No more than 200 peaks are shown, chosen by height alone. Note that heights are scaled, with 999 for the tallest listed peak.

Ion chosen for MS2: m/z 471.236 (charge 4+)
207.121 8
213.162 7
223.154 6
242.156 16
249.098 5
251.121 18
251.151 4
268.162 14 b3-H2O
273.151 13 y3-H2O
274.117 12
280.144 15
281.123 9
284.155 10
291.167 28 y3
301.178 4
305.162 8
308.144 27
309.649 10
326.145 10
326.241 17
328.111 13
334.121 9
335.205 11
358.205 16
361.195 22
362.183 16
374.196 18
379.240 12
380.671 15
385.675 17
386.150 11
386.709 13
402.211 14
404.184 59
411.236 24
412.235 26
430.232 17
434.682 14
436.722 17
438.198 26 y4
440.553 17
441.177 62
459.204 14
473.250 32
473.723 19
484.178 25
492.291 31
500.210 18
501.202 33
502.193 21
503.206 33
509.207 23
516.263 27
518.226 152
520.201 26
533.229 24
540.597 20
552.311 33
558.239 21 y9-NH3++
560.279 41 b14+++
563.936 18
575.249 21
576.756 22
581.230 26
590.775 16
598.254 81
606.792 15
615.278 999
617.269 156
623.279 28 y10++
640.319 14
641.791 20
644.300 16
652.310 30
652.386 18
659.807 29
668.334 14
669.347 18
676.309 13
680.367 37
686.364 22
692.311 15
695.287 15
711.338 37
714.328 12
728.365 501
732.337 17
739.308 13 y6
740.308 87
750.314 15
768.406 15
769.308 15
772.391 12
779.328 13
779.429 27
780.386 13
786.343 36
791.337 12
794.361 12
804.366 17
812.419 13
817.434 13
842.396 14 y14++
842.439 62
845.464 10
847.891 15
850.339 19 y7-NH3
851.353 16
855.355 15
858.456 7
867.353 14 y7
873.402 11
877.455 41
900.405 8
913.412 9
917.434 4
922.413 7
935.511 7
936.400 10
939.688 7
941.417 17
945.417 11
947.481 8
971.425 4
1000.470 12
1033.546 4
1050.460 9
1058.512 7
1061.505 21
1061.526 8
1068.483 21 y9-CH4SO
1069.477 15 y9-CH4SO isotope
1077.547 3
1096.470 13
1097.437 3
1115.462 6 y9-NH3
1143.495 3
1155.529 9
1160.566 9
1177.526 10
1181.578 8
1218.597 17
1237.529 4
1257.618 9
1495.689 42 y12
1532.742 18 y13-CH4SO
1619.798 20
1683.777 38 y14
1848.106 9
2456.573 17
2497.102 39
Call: VVSTLHIQHQDWM(ox)SGK
Probability: 0.65

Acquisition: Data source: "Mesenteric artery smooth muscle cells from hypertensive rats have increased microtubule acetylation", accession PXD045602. Sample from Rattus norvegicus. Protein digestion was performed with trypsin. Instrument for these spectra: timsTOF Pro. These are deconvoluted peaks, so an ion of higher charge, the precursor included, can appear at its 1+ m/z.